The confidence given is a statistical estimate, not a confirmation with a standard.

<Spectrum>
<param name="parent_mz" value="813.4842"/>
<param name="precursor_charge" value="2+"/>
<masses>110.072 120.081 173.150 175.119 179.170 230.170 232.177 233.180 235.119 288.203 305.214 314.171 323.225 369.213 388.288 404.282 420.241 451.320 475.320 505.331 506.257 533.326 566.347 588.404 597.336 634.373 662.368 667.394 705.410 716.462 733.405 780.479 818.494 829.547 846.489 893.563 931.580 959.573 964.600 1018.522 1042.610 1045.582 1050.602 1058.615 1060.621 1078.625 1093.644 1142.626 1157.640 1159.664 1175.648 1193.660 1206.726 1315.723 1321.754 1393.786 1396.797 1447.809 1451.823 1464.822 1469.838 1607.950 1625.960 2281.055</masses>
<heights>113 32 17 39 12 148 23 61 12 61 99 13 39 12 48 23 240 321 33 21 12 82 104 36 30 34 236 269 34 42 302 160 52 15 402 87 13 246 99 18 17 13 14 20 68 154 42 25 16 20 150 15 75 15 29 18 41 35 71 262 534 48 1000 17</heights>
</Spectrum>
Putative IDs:
* (tmtpro)-DLEALITDK(tmtpro) (confidence 0.99)
Elemental formula: C60[13C]14H126N12[15N]4O23; Precursor error: +0.3 ppm; Explained intensity: 66%; Cleavages seen: 8 of 8; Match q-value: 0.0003; Observed mass: 1624.954 Da
Assigned peaks:
305.214: intact tag
314.171: int(LEA)
420.241: b(1)
451.320: y(1)
505.331: a(2)
533.326: b(2)
566.347: y(2)
634.373: a(3)
662.368: b(3)
667.394: y(3)
705.410: a(4)
733.405: b(4)
780.479: y(4)
818.494: a(5)
846.489: b(5)
893.563: y(5)
931.580: a(6)
959.573: b(6)
964.600: y(6)
1042.610: b(7)-H2O
1060.621: b(7)
1093.644: y(7)
1157.640: b(8)-H2O
1175.648: b(8)
1206.726: y(8)
1625.960: prec

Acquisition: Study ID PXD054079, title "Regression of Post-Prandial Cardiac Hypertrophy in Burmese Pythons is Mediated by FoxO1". The sample comes from Python bivittatus. Sample details: material: heart ventricle tissue; mixed: pooled feeding timepoints (TMT multiplex). The proteins had been digested by trypsin. Instrument of acquisition: Q Exactive HF-X. Fragment m/z values are singly charged equivalents where a charge could be assigned, and as recorded otherwise.